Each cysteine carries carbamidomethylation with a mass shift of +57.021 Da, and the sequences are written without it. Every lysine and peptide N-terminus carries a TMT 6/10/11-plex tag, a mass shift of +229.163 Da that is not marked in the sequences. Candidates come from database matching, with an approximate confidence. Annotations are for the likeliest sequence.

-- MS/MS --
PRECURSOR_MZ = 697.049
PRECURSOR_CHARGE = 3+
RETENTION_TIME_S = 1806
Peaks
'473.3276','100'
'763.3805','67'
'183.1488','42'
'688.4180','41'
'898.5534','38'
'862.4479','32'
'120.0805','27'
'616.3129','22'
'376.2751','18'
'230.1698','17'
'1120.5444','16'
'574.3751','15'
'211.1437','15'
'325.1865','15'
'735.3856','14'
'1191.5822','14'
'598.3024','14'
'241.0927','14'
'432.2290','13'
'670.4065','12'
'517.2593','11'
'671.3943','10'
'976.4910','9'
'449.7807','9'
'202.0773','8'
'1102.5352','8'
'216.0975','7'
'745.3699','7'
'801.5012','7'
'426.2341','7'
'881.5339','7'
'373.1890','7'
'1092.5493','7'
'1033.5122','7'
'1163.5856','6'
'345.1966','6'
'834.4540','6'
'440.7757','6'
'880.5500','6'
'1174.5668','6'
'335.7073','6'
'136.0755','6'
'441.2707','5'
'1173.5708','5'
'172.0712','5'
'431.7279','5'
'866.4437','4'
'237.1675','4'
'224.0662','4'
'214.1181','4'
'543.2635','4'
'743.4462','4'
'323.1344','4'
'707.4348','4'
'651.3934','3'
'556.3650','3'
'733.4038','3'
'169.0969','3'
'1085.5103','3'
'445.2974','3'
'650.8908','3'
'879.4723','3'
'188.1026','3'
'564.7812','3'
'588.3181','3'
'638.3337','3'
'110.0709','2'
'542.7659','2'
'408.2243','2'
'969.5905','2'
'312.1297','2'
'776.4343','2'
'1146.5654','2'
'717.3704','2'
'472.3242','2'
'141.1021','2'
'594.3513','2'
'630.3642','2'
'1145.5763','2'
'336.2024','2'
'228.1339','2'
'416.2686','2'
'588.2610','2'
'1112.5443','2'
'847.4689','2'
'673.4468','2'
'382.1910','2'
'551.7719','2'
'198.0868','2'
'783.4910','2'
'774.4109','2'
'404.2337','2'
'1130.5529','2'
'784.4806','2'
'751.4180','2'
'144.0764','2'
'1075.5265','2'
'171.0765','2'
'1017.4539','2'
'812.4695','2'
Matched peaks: 376.2751 [y1 +K]; 473.3276 [y2 +P]; 237.1675 [y2++]; 574.3751 [y3 +T]; 688.4180 [y4 +N]; 801.5012 [y5 +I]; 898.5534 [y6 +P]; 449.7807 [y6++]; 969.5905 [y7 +A]; 345.1966 [b1 +D]; 432.2290 [b2 +S]; 616.3129 [b4 +PS]; 763.3805 [b5 +F]; 862.4479 [b6 +V]; 976.4910 [b7 +N]; 1033.5122 [b8 +G]; 1120.5444 [b9 +S]; 1191.5822 [b10 +A]; 556.3650 [y3-H2O]; 670.4065 [y4-H2O]; 671.3943 [y4-NH3]; 335.7073 [y4-H2O++]; 336.2024 [y4-NH3++]; 783.4910 [y5-H2O]; 784.4806 [y5-NH3]; 880.5500 [y6-H2O]; 881.5339 [y6-NH3]; 440.7757 [y6-H2O++]; 441.2707 [y6-NH3++]; 598.3024 [b4-H2O]; 745.3699 [b5-H2O]; 1102.5352 [b9-H2O]; 1173.5708 [b10-H2O]; 404.2337 [a2]; 588.3181 [a4]; 735.3856 [a5]; 834.4540 [a6]; 1092.5493 [a9]; 1163.5856 [a10]; 141.1021 [internal AP-CO]; 144.0764 [internal NG-CO]; 169.0969 [internal AP]; 172.0712 [internal NG]; 183.1488 [internal PI-CO]; 188.1026 [internal NT-CO]; 198.0868 [internal NT-H2O]; 211.1437 [internal PI]; 214.1181 [internal VN]; 216.0975 [internal NT]; 228.1339 [internal IN]; 325.1865 [internal PIN]; 426.2341 [internal PINT]; 120.0805 [imm(F)]; 230.1698 [tag ion]; 1174.5668 [b10-H2O iso1]
Candidate peptides:
1. DSPSFVNGSAPINTPK	99%
PTMs: only the fixed ones
Chemical formula: C87[13C]8H151N21[15N]2O29
Matched intensity: 83%
Bonds covered: 14 of 15
Measured neutral mass: 2088.125 Da

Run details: Sample species: Chryseobacterium sp. P567. The sample: strain: WX1; material: cells; time: 24 h; medium: doxycycline degradation medium. Digest: trypsin. How were the spectra acquired? On Orbitrap Exploris 480, using HCD.